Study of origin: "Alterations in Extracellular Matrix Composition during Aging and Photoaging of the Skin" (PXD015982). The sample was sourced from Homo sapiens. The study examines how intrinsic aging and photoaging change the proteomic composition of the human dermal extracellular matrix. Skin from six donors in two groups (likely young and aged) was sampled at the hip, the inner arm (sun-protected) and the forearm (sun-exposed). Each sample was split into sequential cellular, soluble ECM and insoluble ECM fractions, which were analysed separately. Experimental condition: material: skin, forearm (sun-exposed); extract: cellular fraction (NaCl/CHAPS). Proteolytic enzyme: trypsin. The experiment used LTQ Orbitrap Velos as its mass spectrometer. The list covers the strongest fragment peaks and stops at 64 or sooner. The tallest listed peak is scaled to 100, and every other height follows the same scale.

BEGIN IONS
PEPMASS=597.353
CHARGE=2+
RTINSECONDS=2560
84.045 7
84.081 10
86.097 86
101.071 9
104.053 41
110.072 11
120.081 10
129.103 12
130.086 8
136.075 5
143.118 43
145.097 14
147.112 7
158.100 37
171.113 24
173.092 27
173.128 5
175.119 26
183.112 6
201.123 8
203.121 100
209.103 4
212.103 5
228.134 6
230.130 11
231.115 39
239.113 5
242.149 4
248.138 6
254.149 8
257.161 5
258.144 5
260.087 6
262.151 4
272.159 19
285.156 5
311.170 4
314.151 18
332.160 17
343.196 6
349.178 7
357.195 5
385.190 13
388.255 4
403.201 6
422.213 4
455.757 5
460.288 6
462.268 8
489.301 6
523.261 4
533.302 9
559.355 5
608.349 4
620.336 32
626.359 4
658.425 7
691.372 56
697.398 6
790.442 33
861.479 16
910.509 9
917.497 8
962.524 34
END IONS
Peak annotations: y(1) = 147.112; y(3) = 388.255; y(4) = 489.301; y(5) = 626.359; y(6) = 697.398; y(9) = 910.509; y(9)^2 = 455.757; b(2) = 171.113; y(1)-H2O = 129.103; y(1)-NH3 = 130.086; y(2)-H2O = 257.161; y(2)-NH3 = 258.144; y(5)-H2O = 608.349; a(2) = 143.118; int(LGG) = 228.134; int(GGVA) = 285.156; int(TLQ) = 343.196; imm. Q-NH3 = 84.045; imm. K-NH3 = 84.081; imm. L/I = 86.097; imm. Q = 101.071; imm. H = 110.072
Top hit: GLLGGVAHTLQK (prob. 99%)
Elemental formula: C53H92N16O15 | Calculated mass: 1192.6928 Da | Share of listed intensity explained: 29% | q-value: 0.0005 | Organism: Homo sapiens | Precursor neutral mass: 1192.691 Da | Stretches of unproven order: G1-L2, G4-V6, L10-Q11
Another precursor seems to contribute: MVTAVASALSSR, 2+, precursor 596.82. Ions: y(1) = 175.119; b(2) = 231.115; y(2) = 262.151; b(4) = 403.201; y(4) = 462.268; y(5) = 533.302; y(6) = 620.336; y(7) = 691.372; y(8) = 790.442; y(9) = 861.479; y(10) = 962.524